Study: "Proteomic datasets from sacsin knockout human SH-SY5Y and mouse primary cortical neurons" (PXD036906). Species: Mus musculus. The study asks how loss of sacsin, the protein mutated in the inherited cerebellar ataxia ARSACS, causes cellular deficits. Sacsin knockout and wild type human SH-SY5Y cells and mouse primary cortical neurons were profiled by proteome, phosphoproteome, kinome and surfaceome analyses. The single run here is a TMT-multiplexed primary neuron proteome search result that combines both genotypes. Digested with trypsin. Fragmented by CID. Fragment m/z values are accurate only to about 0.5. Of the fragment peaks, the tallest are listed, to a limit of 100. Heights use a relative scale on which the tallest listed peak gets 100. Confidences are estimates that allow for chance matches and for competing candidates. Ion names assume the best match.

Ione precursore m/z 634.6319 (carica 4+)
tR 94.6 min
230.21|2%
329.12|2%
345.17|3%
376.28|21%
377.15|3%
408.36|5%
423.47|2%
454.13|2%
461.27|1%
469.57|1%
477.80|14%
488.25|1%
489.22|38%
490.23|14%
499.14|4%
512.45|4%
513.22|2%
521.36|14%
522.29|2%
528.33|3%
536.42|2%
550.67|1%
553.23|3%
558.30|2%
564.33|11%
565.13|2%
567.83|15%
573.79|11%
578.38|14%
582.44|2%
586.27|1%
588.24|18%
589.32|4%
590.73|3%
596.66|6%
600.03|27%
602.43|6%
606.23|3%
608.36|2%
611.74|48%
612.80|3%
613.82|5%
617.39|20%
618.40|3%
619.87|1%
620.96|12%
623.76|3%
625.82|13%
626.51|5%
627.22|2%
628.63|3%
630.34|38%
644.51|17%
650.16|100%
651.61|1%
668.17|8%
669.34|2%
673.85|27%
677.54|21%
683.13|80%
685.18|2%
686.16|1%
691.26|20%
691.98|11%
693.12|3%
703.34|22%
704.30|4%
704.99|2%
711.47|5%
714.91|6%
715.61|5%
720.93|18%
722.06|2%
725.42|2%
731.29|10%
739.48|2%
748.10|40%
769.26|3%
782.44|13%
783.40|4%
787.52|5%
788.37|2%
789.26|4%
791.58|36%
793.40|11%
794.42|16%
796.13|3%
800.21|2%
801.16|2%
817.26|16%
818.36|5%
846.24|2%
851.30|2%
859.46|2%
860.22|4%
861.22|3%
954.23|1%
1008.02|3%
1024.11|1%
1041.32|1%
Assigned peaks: 376.28 -> y1 +K(+229.16), 489.22 -> y2 +L, 588.24 -> y3 +V, 703.34 -> y4 +D, 817.26 -> y5 +N, 477.80 -> y6²⁺ +H, 731.29 -> y15³⁺, 345.17 -> b1 +(+229.16)-D, 791.58 -> b10²⁺, 573.79 -> b11³⁺ +H, 611.74 -> b12³⁺ +N, 650.16 -> b13³⁺ +D, 683.13 -> b14³⁺ +V, 720.93 -> b15³⁺ +L, 782.44 -> b10-H2O²⁺, 787.52 -> a3, 521.36 -> b5²⁺ or y7²⁺, 691.26 -> b8²⁺ or y10²⁺, 748.10 -> y11²⁺ or b9²⁺, 630.34 -> prec-H2O⁴⁺, 377.15 -> y1 M+1, 490.23 -> y2 M+1, 589.32 -> y3 M+1, 704.30 -> y4 M+1, 818.36 -> y5 M+1
Potential peptides:
- (+229.16)-DIK(+229.16)PENLLISHNDVLK(+229.16) - almost certain
Molecular formula: C106[13C]12H198N25[15N]3O32
Calculated mass: 2534.5041 Da
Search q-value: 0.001
Source protein: Cyclin-dependent kinase-like 5 (Cdkl5, Q3UTQ8)
Residues: 135-150
Species: Mus musculus
Precursor neutral mass: 2534.498 Da